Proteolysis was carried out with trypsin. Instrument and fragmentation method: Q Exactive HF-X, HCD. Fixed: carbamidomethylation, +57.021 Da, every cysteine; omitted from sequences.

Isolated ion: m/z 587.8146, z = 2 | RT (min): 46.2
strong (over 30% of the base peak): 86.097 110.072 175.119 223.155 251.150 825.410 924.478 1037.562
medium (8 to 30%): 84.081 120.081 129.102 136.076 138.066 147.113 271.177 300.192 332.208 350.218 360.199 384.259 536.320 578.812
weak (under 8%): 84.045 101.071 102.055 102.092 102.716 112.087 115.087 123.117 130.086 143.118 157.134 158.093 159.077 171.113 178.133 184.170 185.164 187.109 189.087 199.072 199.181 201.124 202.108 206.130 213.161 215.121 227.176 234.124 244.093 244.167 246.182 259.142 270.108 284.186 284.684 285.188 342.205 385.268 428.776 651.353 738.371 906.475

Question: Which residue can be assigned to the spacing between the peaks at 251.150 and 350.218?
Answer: Between the peaks lies a gap of 99.068, matching valine (V), for which the residue mass is 99.068.

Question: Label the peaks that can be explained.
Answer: 175.119 [y1], 536.320 [y4], 738.371 [y6], 825.410 [y7], 924.478 [y8], 1037.562 [y9], 251.150 [b2], 350.218 [b3], 158.093 [y1-17], 259.142 [y2-17], 906.475 [y8-18], 332.208 [b3-18], 223.155 [a2], 578.812 [prec-18^2], 185.164 [int LV-28], 187.109 [int VS], 213.161 [int LV], 300.192 [int LVS], 86.097 [imm L/I], 110.072 [imm H], 112.087 [imm R-17], 120.081 [imm F]

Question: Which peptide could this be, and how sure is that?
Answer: HLVSSDLFTR
Chance of being right: 99%
Alternatives: nothing close

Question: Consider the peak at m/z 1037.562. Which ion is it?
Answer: The annotation at m/z 1037.562 is y9, which stands for the last 9 residues (LVSSDLFTR), charge 1+.

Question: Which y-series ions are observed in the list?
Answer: y1, y4, y6, y7, y8 and y9.

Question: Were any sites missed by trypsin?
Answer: There are none.